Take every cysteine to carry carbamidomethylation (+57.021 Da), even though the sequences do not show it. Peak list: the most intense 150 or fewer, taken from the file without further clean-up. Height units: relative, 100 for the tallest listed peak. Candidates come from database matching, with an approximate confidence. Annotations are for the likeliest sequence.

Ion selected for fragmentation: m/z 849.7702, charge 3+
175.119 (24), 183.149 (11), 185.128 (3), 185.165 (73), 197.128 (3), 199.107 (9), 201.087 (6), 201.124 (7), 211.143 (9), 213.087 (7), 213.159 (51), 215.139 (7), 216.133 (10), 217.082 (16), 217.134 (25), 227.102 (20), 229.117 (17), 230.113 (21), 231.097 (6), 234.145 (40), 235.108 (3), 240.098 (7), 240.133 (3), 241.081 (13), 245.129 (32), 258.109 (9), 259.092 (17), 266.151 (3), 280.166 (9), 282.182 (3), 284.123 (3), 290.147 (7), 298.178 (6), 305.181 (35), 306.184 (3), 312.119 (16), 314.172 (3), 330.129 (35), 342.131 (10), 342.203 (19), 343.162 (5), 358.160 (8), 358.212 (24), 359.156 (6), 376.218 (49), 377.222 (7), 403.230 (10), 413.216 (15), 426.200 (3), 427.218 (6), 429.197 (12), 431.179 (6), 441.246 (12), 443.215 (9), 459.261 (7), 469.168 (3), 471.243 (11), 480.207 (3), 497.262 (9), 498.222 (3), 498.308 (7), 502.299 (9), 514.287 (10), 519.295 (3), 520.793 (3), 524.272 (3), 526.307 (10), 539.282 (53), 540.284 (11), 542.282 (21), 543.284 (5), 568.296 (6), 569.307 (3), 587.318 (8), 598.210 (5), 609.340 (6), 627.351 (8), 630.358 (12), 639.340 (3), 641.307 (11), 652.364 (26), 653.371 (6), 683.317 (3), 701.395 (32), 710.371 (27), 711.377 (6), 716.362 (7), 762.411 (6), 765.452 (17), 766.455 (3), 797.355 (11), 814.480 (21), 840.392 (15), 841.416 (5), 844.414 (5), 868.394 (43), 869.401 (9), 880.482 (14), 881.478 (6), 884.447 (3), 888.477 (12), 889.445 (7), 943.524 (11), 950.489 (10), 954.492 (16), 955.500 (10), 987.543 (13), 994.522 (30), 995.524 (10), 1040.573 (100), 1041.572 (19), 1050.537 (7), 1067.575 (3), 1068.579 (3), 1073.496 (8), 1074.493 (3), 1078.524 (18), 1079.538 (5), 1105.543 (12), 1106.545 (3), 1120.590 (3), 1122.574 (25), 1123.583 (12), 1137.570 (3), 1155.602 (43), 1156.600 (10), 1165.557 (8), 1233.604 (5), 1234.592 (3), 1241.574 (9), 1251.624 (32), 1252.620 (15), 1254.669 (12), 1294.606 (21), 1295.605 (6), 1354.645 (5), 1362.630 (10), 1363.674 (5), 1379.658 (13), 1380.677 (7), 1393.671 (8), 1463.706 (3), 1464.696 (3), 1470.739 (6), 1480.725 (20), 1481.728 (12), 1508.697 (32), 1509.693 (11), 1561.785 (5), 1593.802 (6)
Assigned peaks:
185.165,a2
213.159,b2
216.133,y2-H2O
230.113,internal AAS
234.145,y2
240.133,internal APA
266.151,internal PAP
305.181,y3
306.184,y3 13C
312.119,internal EEA-H2O
330.129,internal EEA
342.203,b3
343.162,internal NDL
358.160,internal VEE
358.212,y4-H2O
359.156,internal TQE
376.218,y4
377.222,y4 13C
413.216,internal PAPF
429.197,internal VEEA
459.261,internal PFLT
471.243,b4
514.287,a5
524.272,b5-H2O
539.282,y5
540.284,y5 13C
542.282,b5
543.284,b5 13C
587.318,internal PFLTQ
627.351,internal PAPFLT
639.340,b6
652.364,y6
653.371,y6 13C
710.371,b7
711.377,b7 13C
716.362,internal PFLTQE
765.452,y7
766.455,y7 13C
880.482,y8
881.478,y8 13C
954.492,b9
955.500,b9 13C
994.522,y9
995.524,y9 13C
1067.575,b10
1068.579,b10 13C
1105.543,y10-NH3
1106.545,y10-NH3 13C
1122.574,y10
1123.583,y10 13C
1233.604,y11-H2O
1234.592,y11-NH3
1251.624,y11
1252.620,y11 13C
1463.706,y13-NH3
1480.725,y13
1481.728,y13 13C
1593.802,y14
Peptide: LVEEAPAPFLTQEQNDLLYAASK
Estimated confidence: confident
Theoretical neutral mass: 2546.2904 Da
Mass error: -0.7 ppm
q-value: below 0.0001
Neutral mass: 2546.289 Da
Residues the ladder does not order: L1-V2, P8-F9, T11-Q12, S22-K23
Probably co-isolated: TDRYFNAPLSEVDPEIAQVLDR (3+, m/z 850.09): y1 175.119, b2 217.082, y2 290.147, y3 403.230, y4 502.299, y5 630.358, b5 683.317, y6 701.395, b6 797.355, y7 814.480, b7 868.394, y8 943.524, y9 1040.573, b9 1078.524, y10 1155.602, b10 1165.557, y11 1254.669, b11 1294.606, b12 1393.671, y13 1470.739, b13 1508.697

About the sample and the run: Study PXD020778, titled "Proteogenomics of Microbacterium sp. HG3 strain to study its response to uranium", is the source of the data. The analysed material came from Microbacterium sp. Sample details: strain: HG3. Enzyme used for proteolysis: trypsin. These spectra were measured on Q Exactive HF.